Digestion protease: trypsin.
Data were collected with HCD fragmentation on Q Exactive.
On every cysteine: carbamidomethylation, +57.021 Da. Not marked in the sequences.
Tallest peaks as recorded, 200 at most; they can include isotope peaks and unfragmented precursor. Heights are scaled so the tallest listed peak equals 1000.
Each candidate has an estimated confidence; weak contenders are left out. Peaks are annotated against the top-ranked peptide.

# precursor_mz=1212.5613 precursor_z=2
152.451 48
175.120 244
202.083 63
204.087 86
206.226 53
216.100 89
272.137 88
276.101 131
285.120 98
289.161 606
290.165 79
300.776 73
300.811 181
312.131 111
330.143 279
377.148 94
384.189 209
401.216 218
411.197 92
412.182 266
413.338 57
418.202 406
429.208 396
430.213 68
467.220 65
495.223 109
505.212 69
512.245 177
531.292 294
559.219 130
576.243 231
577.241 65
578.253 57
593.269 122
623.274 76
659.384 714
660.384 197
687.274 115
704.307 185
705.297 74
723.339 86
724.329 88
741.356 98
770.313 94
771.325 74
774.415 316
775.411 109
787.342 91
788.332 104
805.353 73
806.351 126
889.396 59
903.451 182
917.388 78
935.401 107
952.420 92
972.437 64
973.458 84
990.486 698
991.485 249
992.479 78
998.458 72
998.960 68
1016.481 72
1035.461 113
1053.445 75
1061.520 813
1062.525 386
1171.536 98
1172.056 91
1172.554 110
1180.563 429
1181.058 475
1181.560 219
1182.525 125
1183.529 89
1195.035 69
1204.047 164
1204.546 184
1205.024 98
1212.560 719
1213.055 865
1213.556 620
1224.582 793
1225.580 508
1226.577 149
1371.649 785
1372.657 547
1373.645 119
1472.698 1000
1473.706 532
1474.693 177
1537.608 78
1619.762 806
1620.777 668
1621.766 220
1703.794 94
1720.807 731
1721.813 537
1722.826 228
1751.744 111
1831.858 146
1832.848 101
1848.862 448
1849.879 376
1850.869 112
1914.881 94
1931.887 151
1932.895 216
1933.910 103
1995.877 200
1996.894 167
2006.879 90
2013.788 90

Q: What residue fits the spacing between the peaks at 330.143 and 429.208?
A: Gap 99.065: valine (V), residue mass 99.068.

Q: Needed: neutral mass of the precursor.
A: Using (m/z − 1.00728) × 2, the mass is 2423.108 Da.

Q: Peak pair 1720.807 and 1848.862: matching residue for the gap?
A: gap=128.055; residue=glutamine (Q); residue mass=128.059

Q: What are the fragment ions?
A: 175.12 [y1] | 202.08 [internal-SN] | 216.10 [b3] | 272.14 [y2-NH3] | 276.10 [internal-M[+15.9949]Q] | 289.16 [y2] | 290.17 [y2 isotope] | 312.13 [b4-H2O] | 330.14 [b4] | 377.15 [internal-M[+15.9949]QT] | 401.22 [a5] | 411.20 [b5-H2O] | 412.18 [b5-NH3] | 418.20 [y3] | 429.21 [b5] | 430.21 [b5 isotope] | 512.25 [b6-CH4SO] | 531.29 [y4] | 559.22 [b6-NH3] | 576.24 [b6] | 577.24 [b6 isotope] | 659.38 [y5] | 660.38 [y5 isotope] | 687.27 [b7-NH3] | 704.31 [b7] | 741.36 [b8-CH4SO] | 774.42 [y6] | 775.41 [y6 isotope] | 787.34 [b8-H2O] | 788.33 [b8-NH3] | 805.35 [b8] | 903.45 [y7] | 935.40 [b9-NH3] | 952.42 [b9] | 973.46 [y8-NH3] | 990.49 [y8] | 991.49 [y8 isotope] | 998.46 [y16^2+] | 998.96 [y16^2+ isotope] | 1035.46 [b10-H2O] | 1053.45 [b10] | 1061.52 [y9] | 1062.53 [y9 isotope] | 1180.56 [precursor-CH4SO^2+] | 1181.06 [precursor-CH4SO^2+ isotope] | 1181.56 [precursor-CH4SO^2+ 2nd isotope] | 1182.53 [b11-H2O] | 1183.53 [b11-H2O isotope] | 1204.05 [precursor-NH3^2+] | 1204.55 [precursor-NH3^2+ isotope] | 1212.56 [precursor^2+] | 1213.06 [precursor^2+ isotope] | 1213.56 [precursor^2+ 2nd isotope] | 1224.58 [y10] | 1225.58 [y10 isotope] | 1226.58 [y10 2nd isotope] | 1371.65 [y11] | 1372.66 [y11 isotope] | 1472.70 [y12] | 1473.71 [y12 isotope] | 1619.76 [y13] | 1620.78 [y13 isotope] | 1703.79 [y14-NH3] | 1720.81 [y14] | 1721.81 [y14 isotope] | 1722.83 [y14 2nd isotope] | 1831.86 [y15-NH3] | 1832.85 [y15-NH3 isotope] | 1848.86 [y15] | 1849.88 [y15 isotope] | 1850.87 [y15 2nd isotope] | 1995.88 [y16] | 1996.89 [y16 isotope] | 2006.88 [b18]

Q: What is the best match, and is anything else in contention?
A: AGSNVM[+15.9949]QTFTFYASEDKLENR
Confidence: very strong